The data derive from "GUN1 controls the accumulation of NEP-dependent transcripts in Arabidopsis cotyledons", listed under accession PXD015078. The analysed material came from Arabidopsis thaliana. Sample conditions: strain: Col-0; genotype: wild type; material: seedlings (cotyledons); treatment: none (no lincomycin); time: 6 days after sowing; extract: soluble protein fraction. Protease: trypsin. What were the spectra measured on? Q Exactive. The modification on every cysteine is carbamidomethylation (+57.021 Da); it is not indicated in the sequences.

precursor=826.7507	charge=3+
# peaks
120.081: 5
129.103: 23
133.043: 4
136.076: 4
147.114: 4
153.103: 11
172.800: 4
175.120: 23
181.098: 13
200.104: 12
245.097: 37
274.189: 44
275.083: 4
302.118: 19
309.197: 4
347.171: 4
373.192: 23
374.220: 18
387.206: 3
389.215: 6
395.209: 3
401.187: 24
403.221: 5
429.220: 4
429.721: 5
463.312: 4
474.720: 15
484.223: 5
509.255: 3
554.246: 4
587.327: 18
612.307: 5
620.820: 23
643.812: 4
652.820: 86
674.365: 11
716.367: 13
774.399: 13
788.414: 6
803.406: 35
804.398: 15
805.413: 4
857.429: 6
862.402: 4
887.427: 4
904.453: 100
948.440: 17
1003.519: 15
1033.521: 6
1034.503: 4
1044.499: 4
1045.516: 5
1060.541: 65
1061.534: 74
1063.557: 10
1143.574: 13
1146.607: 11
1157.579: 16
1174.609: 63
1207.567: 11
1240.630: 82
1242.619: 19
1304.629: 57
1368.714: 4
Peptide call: KFAQAQNCLLPM(+15.99)GVTSENVAQR
Reliability: 99%
Not ruled out: none
Chemical formula: C104H172N32O34S2
Theoretical neutral mass: 2477.2155 Da
Error: +5.9 ppm
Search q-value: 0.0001
Protein's organism: Arabidopsis thaliana
Stretches of unproven order: K1-Q6, N18-V19, A20-Q21
Marked peaks: 120.081 (imm(F)), 133.043 (imm(C(cam))), 175.120 (y1), 200.104 (internal AQ), 245.097 (internal PM(+15.99)), 275.083 (internal NC), 302.118 (internal PM(+15.99)G), 347.171 (internal FAQ), 374.220 (y3), 387.206 (internal CLL), 401.187 (internal PM(+15.99)GV), 474.720 (b8^2), 587.327 (y5), 620.820 (y12-CH4SO^2), 643.812 (y12-H2O^2), 652.820 (y12^2), 674.365 (b6), 716.367 (y6), 788.414 (b7), 803.406 (y7), 805.413 (precursor-CH4SO^3), 887.427 (y8-NH3), 904.453 (y8), 948.440 (b8), 1003.519 (y9), 1044.499 (b9-NH3), 1060.541 (y10), 1061.534 (b9), 1143.574 (b21-H2O^2), 1146.607 (a10), 1157.579 (b10-NH3), 1174.609 (b10), 1207.567 (y11), 1240.630 (y12-CH4SO), 1304.629 (y12)